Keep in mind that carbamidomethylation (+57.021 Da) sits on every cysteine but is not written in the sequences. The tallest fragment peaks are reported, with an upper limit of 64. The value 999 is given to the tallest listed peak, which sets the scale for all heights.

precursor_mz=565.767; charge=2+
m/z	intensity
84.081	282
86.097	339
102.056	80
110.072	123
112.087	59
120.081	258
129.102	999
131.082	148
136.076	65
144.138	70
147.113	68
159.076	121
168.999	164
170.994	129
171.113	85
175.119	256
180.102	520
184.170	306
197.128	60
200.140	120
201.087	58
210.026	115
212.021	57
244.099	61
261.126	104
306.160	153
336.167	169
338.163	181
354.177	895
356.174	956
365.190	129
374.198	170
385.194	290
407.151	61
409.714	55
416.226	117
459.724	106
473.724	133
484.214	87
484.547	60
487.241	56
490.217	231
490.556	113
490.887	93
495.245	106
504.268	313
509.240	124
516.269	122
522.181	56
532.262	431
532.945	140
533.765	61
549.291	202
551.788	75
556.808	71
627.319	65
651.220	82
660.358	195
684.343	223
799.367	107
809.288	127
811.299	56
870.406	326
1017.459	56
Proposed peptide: LM[Oxidation]ADGPNPGSR
Confidence in the match: 0.90
Mods: oxidation on M2 | Molecular formula: C45H75N15O17S | Theoretical neutral mass: 1129.5186 Da | Explained intensity: 15% | Cleavages seen: 6 of 10 | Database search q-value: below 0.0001 | Protein match: Rab8A, RAB family GTPase (Rab8A, D7G0A4) | Residues the ladder does not order: L1-M2, P6-N7, P8-S10
Fragment matches: 175.119 is y1, 416.226 is y4, 627.319 is y6, 684.343 is y7, 799.367 is y8, 870.406 is y9, 261.126 is b2, 197.128 is b2-CH4SO, 533.765 is parent-CH4SO 2+, 86.097 is imm L/I, 112.087 is imm R-NH3

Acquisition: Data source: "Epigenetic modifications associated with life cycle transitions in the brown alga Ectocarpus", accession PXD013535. Source species: Ectocarpus siliculosus. Sample conditions: strain: Ec32; material: histones from isolated nuclei; extract: acid-extracted histones, SDS-PAGE gel band, protease digest. Proteolysis: trypsin. Note that the data were acquired on Q Exactive HF-X with HCD fragmentation.